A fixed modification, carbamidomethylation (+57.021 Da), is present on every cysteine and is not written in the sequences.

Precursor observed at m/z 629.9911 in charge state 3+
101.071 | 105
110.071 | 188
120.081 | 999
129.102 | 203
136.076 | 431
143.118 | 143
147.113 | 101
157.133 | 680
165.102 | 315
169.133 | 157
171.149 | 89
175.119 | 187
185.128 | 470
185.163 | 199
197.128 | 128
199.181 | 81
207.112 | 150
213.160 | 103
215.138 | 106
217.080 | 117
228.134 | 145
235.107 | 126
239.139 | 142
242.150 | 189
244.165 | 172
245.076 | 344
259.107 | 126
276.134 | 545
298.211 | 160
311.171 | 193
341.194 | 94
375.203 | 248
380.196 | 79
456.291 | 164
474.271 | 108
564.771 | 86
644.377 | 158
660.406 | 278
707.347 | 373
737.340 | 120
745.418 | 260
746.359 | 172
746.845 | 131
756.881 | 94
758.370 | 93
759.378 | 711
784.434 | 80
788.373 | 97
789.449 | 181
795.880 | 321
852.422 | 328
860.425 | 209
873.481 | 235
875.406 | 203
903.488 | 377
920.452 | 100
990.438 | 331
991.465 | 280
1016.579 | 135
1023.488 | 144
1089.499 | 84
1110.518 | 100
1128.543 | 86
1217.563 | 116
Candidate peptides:
1. ALLVESFHATYDSLHGK [0.95]
Elemental formula: C86H130N22O26 | Share of listed intensity explained: 32% | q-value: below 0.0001 | Measured neutral mass: 1886.951 Da | Residues whose order the peaks leave open: A1-L2, V4-F7, H8-A9, T10-L14, H15-G16
Peak identities: immonium H = 110.071; immonium F = 120.081; y1-H2O = 129.102; immonium Y = 136.076; y1 = 147.113; a2 = 157.133; b2 = 185.128; b3 = 298.211; y3 = 341.194; y10^2 = 564.771; y13-H2O^2 = 737.340; y14^2 = 795.880; y15^2 = 852.422; y8 = 920.452; y10 = 1128.543
Apparently also in the isolation window: FQVVPVNIDSGDDEKPK, 3+, precursor 629.65. Ions: y2 = 244.165; b2 = 276.134; b3 = 375.203; b4 = 474.271; b7 = 784.434; y7 = 788.373; y8 = 875.406; y9 = 990.438; y11 = 1217.563

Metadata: The proteins were cleaved with trypsin. MS/MS on Orbitrap Exploris 480, fragmentation by HCD.